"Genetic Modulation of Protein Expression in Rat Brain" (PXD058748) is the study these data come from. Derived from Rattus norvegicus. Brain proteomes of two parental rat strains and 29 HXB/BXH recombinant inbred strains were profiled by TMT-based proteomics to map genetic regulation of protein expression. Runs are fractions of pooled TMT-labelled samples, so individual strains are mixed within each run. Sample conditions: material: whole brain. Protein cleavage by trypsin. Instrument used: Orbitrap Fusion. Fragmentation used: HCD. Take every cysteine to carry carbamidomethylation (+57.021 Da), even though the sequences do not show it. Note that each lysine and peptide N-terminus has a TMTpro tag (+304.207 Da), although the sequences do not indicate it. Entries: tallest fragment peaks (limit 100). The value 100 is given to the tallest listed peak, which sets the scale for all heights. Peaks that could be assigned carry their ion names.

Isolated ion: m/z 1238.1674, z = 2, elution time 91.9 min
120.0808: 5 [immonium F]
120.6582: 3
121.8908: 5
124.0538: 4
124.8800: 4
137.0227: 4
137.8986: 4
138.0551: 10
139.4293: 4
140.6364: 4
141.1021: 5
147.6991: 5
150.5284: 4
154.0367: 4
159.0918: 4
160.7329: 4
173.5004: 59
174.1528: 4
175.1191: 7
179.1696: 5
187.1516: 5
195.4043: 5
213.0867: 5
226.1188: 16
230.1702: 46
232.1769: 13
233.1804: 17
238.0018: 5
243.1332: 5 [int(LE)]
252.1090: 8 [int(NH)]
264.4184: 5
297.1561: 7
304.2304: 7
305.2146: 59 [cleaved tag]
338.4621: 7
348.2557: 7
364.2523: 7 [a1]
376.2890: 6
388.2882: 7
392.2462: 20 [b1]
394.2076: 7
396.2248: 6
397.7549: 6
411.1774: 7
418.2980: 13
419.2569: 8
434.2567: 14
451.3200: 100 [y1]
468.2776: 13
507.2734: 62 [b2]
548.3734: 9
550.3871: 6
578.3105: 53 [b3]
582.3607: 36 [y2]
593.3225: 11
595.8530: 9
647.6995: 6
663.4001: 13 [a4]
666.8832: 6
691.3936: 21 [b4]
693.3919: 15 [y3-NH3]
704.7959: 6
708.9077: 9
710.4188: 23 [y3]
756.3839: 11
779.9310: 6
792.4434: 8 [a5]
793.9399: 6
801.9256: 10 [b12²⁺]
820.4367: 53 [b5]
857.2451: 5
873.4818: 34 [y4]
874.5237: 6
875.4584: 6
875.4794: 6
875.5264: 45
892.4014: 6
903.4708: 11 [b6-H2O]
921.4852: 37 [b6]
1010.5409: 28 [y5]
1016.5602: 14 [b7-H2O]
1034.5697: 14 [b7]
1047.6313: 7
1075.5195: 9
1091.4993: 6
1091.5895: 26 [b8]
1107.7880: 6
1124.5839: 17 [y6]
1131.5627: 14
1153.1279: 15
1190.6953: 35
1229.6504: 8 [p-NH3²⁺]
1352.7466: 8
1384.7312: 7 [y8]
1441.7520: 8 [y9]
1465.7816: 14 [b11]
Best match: SDALETLGFLNHYQMK (0.99)
PTMs: only the fixed ones; Calculated mass: 2474.3125 Da; Precursor error: +3.1 ppm; Intensity explained: 53%; Backbone bonds with an ion: 14 of 15